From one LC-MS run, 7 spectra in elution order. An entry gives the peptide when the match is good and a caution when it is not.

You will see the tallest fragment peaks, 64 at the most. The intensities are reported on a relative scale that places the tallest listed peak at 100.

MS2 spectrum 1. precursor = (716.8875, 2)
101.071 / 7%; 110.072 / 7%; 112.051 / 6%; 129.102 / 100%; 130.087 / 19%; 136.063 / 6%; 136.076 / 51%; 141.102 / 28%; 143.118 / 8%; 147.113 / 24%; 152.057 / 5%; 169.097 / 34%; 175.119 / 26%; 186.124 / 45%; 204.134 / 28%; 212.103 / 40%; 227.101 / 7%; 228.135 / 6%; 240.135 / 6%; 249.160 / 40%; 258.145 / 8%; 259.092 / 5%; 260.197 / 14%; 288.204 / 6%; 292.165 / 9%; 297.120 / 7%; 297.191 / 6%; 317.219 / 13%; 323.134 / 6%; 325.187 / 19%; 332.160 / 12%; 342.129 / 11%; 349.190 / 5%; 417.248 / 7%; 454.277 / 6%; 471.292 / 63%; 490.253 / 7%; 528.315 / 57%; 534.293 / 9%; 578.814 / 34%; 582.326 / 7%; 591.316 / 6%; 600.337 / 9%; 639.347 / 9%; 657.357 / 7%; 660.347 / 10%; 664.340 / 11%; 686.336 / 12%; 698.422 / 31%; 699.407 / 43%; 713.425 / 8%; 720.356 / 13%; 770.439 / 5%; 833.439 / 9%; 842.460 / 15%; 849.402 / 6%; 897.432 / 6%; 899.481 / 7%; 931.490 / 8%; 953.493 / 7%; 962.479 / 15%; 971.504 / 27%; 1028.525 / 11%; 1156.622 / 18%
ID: LYK[+57.0215]EEIEPNIK [favoured]
Assigned peaks: y1-H2O 129.102; y1-NH3 130.087; imm(Y) 136.076; y1 147.113; a2 249.160; y2 260.197; int(PNI) 325.187; y4 471.292; y9++ 578.814; y5-H2O 582.326; b4 591.316; y5 600.337; y10++ 660.347; y6 713.425; b5 720.356; b6 833.439; y7 842.460; y8-H2O 953.493; b7 962.479; y8 971.504; y9 1156.622

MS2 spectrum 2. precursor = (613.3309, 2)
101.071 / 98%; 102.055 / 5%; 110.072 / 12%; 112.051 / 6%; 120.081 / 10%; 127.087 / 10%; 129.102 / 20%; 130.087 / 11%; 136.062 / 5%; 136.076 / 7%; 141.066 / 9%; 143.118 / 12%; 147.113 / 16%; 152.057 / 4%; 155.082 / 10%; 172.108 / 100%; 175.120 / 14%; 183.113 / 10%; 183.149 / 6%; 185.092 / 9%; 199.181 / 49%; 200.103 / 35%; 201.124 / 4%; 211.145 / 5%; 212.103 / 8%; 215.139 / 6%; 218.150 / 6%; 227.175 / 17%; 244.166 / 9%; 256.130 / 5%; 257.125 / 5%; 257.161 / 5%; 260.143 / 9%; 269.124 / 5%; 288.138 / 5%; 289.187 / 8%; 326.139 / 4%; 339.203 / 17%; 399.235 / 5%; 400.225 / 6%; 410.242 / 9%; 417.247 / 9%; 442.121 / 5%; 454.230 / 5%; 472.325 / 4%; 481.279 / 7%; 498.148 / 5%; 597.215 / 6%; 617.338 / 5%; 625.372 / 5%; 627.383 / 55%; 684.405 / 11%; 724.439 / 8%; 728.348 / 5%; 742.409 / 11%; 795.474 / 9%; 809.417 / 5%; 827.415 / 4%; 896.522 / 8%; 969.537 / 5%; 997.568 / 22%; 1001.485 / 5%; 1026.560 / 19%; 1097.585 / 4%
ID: [+57.0215]-AAGGGIDPLQAAK [uncertain] / [+57.0215]-AAGGGIDPIQAAK [outside chance]
Assigned peaks under the best match: a1 101.071; y1-H2O 129.102; y1-NH3 130.087; y1 147.113; a2 172.108; int(PL-CO) 183.149; b2 200.103; y2-NH3 201.124; int(PL) 211.145; y2 218.150; b3 257.125; y3 289.187; int(PLQ) 339.203; y4-H2O 399.235; int(PLQA) 410.242; y4 417.247; int(DPLQ) 454.230; int(PLQAA) 481.279; y6 627.383; y7 742.409; b9 809.417; y10 969.537; y11 1026.560

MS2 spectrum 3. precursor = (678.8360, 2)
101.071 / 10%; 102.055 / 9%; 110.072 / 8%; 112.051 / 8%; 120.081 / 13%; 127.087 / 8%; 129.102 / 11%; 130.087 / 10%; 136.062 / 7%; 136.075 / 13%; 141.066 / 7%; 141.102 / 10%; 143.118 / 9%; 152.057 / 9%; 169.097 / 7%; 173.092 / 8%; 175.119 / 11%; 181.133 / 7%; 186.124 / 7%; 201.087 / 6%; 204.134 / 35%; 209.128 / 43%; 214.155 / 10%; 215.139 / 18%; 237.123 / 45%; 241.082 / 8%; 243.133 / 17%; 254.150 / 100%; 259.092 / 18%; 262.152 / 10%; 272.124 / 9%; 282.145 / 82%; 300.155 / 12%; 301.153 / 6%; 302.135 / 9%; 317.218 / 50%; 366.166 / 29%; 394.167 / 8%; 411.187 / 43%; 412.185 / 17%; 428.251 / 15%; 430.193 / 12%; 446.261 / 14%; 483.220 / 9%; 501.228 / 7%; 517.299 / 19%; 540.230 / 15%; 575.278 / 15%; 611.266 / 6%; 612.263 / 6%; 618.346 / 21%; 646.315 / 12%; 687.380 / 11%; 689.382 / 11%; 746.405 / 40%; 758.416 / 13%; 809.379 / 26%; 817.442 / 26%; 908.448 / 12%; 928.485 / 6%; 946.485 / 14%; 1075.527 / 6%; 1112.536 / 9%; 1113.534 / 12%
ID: LEGFVYAPSESR via the M+2 peak [secure]
Modifications: none
From protein: site-specific DNA-methyltransferase (adenine-specific) (A1356_20135, A0A291IHZ9)
Assigned peaks: imm(E) 102.055; imm(F) 120.081; imm(Y) 136.075; y1 175.119; a2 215.139; b2 243.133; y2 262.152; b3-H2O 282.145; b3 300.155; y5 575.278; y6 646.315; y7 809.379; y8 908.448; y10 1112.536; y10 13C 1113.534

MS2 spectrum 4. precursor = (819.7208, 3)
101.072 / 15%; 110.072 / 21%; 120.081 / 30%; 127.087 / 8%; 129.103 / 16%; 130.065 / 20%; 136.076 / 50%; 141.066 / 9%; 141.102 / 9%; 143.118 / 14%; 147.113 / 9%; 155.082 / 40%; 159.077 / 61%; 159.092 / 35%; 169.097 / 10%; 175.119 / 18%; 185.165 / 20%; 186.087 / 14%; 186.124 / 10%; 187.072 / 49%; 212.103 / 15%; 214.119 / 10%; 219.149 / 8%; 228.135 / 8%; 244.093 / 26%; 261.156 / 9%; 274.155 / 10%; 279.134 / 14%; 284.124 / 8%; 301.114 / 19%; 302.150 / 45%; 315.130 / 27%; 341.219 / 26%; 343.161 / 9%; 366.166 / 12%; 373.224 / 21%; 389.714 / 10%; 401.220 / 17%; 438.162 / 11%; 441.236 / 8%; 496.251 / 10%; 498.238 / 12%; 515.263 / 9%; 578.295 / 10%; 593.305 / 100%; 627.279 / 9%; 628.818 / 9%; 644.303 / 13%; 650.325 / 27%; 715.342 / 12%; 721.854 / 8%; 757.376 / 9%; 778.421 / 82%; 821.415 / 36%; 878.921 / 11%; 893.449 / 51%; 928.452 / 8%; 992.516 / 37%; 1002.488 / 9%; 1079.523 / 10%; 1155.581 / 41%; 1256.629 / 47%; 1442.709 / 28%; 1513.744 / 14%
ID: DANPGFVNEAWTYVDK[+57.0215]PGTYR [favoured]
Assigned peaks: imm(F) 120.081; int(PG-CO) 127.087; imm(Y) 136.076; int(PG) 155.082; a2 159.077; imm(W) 159.092; y1 175.119; int(AN) 186.087; int(VN-CO) 186.124; b2 187.072; int(NP) 212.103; int(VN) 214.119; int(NE) 244.093; b3 301.114; int(PGF) 302.150; int(NEA) 315.130; int(VNE) 343.161; y6++ 389.714; int(PGFV) 401.220; b5-NH3 438.162; y4 496.251; int(PGFVN) 515.263; y9++ 578.295; y5 593.305; y10++ 628.818; int(PGFVNE) 644.303; y11++ 721.854; y12++ 757.376; y6 778.421; y14++ 878.921; y7 893.449; y15++ 928.452; y8 992.516; y9 1155.581; y10 1256.629; y11 1442.709; y12 1513.744

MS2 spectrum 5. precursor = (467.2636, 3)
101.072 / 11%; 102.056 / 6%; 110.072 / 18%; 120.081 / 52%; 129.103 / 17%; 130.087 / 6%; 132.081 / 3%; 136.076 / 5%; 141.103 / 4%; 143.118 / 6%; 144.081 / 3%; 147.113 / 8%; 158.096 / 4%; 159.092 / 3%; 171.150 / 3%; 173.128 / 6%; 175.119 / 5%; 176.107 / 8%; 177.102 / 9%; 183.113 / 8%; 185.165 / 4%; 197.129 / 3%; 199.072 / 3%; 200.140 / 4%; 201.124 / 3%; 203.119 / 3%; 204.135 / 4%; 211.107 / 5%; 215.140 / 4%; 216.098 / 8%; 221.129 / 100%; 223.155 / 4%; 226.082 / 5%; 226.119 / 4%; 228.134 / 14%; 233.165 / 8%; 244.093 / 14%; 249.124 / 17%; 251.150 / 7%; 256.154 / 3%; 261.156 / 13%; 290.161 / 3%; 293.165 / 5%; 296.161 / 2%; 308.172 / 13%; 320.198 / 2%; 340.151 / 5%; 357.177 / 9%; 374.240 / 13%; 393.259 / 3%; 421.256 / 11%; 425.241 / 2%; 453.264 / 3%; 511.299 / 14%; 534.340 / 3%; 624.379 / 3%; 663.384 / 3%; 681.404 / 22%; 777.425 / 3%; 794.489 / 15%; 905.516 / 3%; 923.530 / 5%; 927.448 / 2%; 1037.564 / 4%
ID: TFLNELGLHLGGK via the M+1 peak [secure]
Modifications: none
From protein: Ribonuclease R (rnr, A0A177N9S0)
Assigned peaks: imm(E) 102.056; imm(H) 110.072; imm(F) 120.081; y1-H2O 129.103; y1-NH3 130.087; y1 147.113; int(LN-CO) 200.140; y2 204.135; int(NE-CO) 216.098; a2 221.129; int(LH-CO) 223.155; int(NE-H2O) 226.082; int(LN) 228.134; int(NE) 244.093; b2 249.124; int(LH) 251.150; y5++ 256.154; y3 261.156; int(GLH) 308.172; int(LNE) 357.177; y4 374.240; int(LGLH) 421.256; y9-H2O++ 453.264; y5 511.299; y6 624.379; y7 681.404; y8 794.489; y9-H2O 905.516; y9 923.530

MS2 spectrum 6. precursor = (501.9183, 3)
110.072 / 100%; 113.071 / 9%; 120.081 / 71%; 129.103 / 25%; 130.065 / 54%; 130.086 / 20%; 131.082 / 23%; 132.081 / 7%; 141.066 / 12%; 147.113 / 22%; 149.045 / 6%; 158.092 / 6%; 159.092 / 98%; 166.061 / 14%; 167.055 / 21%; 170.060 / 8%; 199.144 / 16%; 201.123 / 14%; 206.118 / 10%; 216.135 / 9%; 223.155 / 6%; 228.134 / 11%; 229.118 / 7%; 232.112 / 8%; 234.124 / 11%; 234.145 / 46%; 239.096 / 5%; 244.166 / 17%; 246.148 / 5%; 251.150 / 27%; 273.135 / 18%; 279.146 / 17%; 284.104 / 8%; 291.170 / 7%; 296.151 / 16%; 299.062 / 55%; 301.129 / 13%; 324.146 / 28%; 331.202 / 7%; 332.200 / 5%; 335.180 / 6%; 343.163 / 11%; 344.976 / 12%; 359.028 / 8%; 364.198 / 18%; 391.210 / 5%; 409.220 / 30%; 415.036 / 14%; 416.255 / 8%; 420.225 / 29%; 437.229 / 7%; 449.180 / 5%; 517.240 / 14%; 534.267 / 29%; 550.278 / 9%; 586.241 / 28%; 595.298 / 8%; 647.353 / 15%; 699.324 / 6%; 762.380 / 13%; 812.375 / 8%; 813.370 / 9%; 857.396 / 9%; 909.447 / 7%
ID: [+57.0215]-TIHWFDLNWSK [uncertain] / TIH[+57.0215]WFDLNWSK [outside chance]
Assigned peaks under the best match: imm(H) 110.072; imm(F) 120.081; y1-H2O 129.103; y1-NH3 130.086; a1 131.082; y1 147.113; imm(W) 159.092; int(DL-CO) 201.123; y2-H2O 216.135; int(IH-CO) 223.155; int(LN) 228.134; int(DL) 229.118; y2 234.145; a2 244.166; int(IH) 251.150; int(NW-CO) 273.135; int(HW-CO) 296.151; int(NW) 301.129; int(HW) 324.146; int(DLN) 343.163; b3-H2O 391.210; b3 409.220; y3 420.225; int(IHW) 437.229; int(WFD) 449.180; y4-NH3 517.240; y4 534.267; int(HWFD) 586.241; b4 595.298; y5 647.353; y6 762.380; b6 857.396; y7 909.447

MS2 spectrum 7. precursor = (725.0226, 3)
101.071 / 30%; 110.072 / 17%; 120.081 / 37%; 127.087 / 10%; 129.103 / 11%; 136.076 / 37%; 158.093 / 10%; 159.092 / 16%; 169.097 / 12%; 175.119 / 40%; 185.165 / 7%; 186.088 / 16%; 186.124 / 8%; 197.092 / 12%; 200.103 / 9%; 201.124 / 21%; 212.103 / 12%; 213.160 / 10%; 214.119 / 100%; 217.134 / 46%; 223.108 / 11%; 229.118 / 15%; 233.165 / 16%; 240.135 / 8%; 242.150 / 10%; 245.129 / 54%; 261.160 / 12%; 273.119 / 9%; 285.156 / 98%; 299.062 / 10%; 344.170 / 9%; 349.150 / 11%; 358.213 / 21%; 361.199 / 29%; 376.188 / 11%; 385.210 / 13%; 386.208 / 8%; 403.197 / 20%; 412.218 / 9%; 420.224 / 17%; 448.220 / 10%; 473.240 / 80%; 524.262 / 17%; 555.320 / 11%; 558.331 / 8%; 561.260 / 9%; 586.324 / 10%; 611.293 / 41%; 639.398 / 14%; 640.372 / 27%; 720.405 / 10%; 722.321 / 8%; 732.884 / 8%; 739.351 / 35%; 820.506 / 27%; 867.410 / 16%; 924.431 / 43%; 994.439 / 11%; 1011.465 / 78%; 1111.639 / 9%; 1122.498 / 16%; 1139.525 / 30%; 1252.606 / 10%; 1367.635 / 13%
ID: VNAYPFLDLQSGQQSYWR via the M+1 peak [secure]
Modifications: none
Assigned peaks: imm(Q) 101.071; imm(F) 120.081; imm(Y) 136.076; y1-NH3 158.093; imm(W) 159.092; y1 175.119; int(NA) 186.088; a2 186.124; b2-NH3 197.092; int(LD-CO) 201.124; b2 214.119; int(PF-CO) 217.134; int(LD) 229.118; int(FL-CO) 233.165; int(LQ) 242.150; int(PF) 245.129; int(FL) 261.160; int(QSG) 273.119; b3 285.156; y2-NH3 344.170; int(NAY) 349.150; int(PFL) 358.213; y2 361.199; int(FLD) 376.188; a4 420.224; b4 448.220; int(PFLD) 473.240; y3 524.262; y9-H2O++ 561.260; int(PFLDL) 586.324; y4 611.293; y5-NH3 722.321; y5 739.351; y6 867.410; y7 924.431; y8-NH3 994.439; y8 1011.465; y9-NH3 1122.498; y9 1139.525; y10 1252.606; y11 1367.635

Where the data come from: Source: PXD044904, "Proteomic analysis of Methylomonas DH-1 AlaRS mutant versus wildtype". Sample species: Methylomonas sp. The study asks why a single-point mutation (L219M) in alanyl-tRNA synthetase raises lactate tolerance in the methanotroph Methylomonas sp. DH-1. Whole-cell proteomes of strains carrying wild-type AlaRS or AlaRS L219M were compared under normal growth and lactate stress. Experimental condition: strain: DH-1; material: cells; medium: nitrate mineral salts medium with 20% methane. Digestion: trypsin. The fragmentation method was HCD, and the measurements were made on Q Exactive Plus.